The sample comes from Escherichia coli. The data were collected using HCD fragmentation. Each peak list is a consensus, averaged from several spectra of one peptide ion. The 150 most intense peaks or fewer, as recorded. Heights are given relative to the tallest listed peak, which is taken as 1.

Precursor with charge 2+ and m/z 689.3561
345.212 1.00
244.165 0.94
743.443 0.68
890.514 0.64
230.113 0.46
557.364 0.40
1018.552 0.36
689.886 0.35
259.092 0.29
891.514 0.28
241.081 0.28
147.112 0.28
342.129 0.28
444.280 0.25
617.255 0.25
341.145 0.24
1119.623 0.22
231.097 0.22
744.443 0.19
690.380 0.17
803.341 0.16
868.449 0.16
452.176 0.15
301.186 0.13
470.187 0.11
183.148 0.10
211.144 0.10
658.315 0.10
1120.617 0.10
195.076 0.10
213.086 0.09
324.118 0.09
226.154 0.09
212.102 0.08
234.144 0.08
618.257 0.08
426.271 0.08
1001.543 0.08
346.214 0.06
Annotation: 147.112 -> y1 | 244.165 -> y2 | 345.212 -> y3 | 444.280 -> y4 | 557.364 -> y5 | 743.443 -> y6 | 890.514 -> y7 | 1119.623 -> y9 | 259.092 -> b2 | 226.154 -> y2-H2O | 426.271 -> y4-H2O | 1001.543 -> y8-NH3 | 241.081 -> b2-H2O | 342.129 -> b3-H2O | 470.187 -> b4-H2O | 617.255 -> b5-H2O | 803.341 -> b6-H2O | 231.097 -> a2 | 212.102 -> int TQ-H2O | 230.113 -> int TQ | 346.214 -> y3 iso1 | 618.257 -> b5-H2O iso1 | 744.443 -> y6 iso1 | 891.514 -> y7 iso1 | 1120.617 -> y9 iso1
Possible sequences:
1) EETQFWLVTPK, firm
Modified residues: none
Chemical formula: C65H96N14O19
Share of listed intensity explained: 77%
Bond coverage: 8 of 10
Residues whose order the peaks leave open: T3-Q4